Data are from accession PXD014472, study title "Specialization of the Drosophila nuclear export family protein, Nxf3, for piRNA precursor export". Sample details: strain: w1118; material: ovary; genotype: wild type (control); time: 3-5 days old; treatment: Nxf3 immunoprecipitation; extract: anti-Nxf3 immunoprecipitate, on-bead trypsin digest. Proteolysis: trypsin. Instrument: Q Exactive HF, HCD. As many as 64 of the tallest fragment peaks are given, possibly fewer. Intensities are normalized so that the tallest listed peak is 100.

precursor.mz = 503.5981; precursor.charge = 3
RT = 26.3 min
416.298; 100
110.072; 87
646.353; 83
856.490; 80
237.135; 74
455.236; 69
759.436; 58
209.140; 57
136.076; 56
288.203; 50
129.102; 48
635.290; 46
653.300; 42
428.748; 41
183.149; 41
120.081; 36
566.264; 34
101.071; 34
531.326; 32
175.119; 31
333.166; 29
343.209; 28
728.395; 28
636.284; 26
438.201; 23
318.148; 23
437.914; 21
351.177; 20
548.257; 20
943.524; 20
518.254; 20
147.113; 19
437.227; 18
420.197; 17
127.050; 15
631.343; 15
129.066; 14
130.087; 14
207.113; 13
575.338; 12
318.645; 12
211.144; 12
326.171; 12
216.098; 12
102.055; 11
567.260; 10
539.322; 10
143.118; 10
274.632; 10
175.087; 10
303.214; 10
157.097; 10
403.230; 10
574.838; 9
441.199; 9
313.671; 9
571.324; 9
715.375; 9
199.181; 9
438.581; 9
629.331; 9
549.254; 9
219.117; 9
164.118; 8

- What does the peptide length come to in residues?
  13 residues.

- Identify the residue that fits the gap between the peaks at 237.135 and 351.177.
  That is a gap of 114.042, so it matches asparagine (N) (residue mass 114.043).

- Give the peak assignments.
  101.07 Imm-Q
110.07 Imm-H
129.10 y(1)-H2O
130.09 y(1)-NH3
147.11 y(1)
183.15 int PL-CO
209.14 a(2)
211.14 int PL
216.10 int SQ
237.14 b(2)
274.63 b(5)-H2O^2
303.21 y(2)
318.15 b(6)-H2O^2
326.17 int PLD
333.17 b(3)-H2O
351.18 b(3)
416.30 y(3)
420.20 b(4)-H2O
428.75 y(7)^2
441.20 int PLDD
531.33 y(4)
548.26 b(5)-H2O
566.26 b(5)
629.33 y(5)-NH3
635.29 b(6)-H2O
646.35 y(5)
653.30 b(6)
759.44 y(6)
856.49 y(7)
943.52 y(8)

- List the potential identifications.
    HVNSQSPLDDLRK, 0.99

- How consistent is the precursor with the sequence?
  The mass error is -1.2 ppm, as the calculated m/z is 503.5987.

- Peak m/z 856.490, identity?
  The peak at m/z 856.490 belongs to y(7), i.e. the last 7 residues (PLDDLRK), charge 1+.

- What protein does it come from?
  LD14924p (Nxf3, Q8IQK4), residues 23 to 35.